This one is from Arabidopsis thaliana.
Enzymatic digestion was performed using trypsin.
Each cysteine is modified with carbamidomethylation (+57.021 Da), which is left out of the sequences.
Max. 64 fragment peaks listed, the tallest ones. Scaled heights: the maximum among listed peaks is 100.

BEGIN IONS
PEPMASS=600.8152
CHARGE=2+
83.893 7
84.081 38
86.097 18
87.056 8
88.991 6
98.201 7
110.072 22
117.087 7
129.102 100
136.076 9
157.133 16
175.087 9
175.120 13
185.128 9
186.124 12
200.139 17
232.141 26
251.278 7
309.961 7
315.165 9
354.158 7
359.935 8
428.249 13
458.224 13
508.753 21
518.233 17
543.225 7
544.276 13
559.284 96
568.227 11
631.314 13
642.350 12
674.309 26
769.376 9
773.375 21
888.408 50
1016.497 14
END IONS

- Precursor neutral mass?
  1199.616 Da, i.e. (m/z − 1.00728) × 2.

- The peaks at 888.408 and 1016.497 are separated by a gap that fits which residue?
  Observed difference: 128.089. Matching residue: lysine (K). Residue mass: 128.095.

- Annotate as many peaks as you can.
  - 175.120: y1
- 559.284: y5
- 674.309: y6
- 773.375: y7
- 888.408: y8
- 1016.497: y9
- 508.753: y9^2
- 544.276: y10^2
- 185.128: b2
- 428.249: b4
- 642.350: b6
- 157.133: a2
- 200.139: internal AK
- 315.165: internal AKD
- 458.224: internal KDVD
- 84.081: Imm-K-NH3
- 86.097: Imm-L/I

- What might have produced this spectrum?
  LAKDVDPTGER
How sure: 99%

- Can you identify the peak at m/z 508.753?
  m/z 508.753, ion y9^2, the last 9 residues (KDVDPTGER), charge 2+.

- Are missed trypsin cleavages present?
  Missed after K3; count 1.

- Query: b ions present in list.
  b2, b4 and b6.